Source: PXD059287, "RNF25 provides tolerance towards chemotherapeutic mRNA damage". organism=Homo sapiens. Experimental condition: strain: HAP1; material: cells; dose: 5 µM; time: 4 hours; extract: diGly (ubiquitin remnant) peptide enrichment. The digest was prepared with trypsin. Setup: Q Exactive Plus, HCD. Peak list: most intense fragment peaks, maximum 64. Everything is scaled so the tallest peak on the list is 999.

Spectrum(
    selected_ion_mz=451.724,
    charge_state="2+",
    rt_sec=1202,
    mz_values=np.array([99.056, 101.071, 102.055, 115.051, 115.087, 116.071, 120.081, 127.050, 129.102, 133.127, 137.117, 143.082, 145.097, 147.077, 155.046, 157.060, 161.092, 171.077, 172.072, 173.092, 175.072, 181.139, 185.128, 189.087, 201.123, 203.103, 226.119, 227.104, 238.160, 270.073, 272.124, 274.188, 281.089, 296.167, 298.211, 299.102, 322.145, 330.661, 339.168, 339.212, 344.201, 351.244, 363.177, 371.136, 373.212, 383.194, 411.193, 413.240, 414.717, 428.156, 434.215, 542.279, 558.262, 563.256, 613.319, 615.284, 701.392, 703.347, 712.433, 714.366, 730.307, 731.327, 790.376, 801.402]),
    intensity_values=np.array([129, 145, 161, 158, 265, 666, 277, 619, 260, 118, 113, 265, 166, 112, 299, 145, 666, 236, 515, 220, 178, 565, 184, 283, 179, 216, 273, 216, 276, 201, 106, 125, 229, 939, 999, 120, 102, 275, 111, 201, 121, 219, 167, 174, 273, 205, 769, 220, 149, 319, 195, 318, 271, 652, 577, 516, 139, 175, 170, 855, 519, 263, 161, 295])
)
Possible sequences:
- TSTAEDLR[Label:13C(6)15N(4)]	fairly high, 90%
PTMs: a heavy SILAC label on R8; Chemical formula: C29[13C]6H61N7[15N]4O16; Share of listed intensity explained: 26%; Backbone bonds with an ion: 7 of 7; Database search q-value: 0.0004; From protein: Nesprin-3 (SYNE3, Q6ZMZ3); Position in protein: 832-839; Species: Homo sapiens; Order not shown by the fragments: none
Annotated peaks:
102.06	immonium E
161.09	a2
171.08	b2-H2O
185.13	y1
189.09	b2
272.12	b3-H2O
298.21	y2
413.24	y3
542.28	y4
613.32	y5
714.37	y6
801.40	y7